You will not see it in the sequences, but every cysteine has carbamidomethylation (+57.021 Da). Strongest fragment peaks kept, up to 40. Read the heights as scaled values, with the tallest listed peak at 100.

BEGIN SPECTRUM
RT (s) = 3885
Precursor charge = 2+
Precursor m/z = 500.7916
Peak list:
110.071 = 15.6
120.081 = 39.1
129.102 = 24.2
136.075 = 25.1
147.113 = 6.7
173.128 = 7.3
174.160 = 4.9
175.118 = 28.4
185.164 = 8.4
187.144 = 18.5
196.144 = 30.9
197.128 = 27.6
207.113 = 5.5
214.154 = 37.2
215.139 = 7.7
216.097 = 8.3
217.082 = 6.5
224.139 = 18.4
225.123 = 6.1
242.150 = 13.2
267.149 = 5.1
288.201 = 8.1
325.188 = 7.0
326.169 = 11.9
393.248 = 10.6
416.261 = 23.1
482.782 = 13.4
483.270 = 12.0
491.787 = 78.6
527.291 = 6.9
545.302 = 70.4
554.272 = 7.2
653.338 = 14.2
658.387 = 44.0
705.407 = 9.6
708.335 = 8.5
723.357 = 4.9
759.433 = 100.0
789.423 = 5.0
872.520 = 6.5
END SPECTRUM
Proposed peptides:
1) QLTLEQLR (firm, 99%)
Molecular formula: C43H77N13O14 | Precursor mass error: -2.6 ppm | Intensity explained: 65% | Backbone bonds with an ion: 7 of 7 | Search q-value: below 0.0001 | Source protein: Coiled-coil domain containing 6 (Ccdc6, A0A8C2MRM0) | Protein positions: 182-189 | Taxon: Cricetulus griseus | Precursor neutral mass: 999.569 Da | Residues the ladder does not order: none
Assignments:
y1	175.118
LT-CO internal	187.144
LT-H2O internal	197.128
a2	214.154
LT internal	215.139
b2-H2O	224.139
b2-NH3	225.123
b2	242.150
y2	288.201
b3-H2O	325.188
b3-NH3	326.169
y3	416.261
precursor-H2O++	491.787
y4-H2O	527.291
y4	545.302
y5	658.387
y6	759.433
y7	872.520

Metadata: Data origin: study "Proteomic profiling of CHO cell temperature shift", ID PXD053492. The sample under study is from Cricetulus griseus. The sample: strain: CHO-K1 (monoclonal antibody producing); material: cells; medium: SFM-II; treatment: temperature shift to 31 °C. Proteolysis: trypsin. For these measurements the instrument was Orbitrap Eclipse and fragmentation was done by HCD.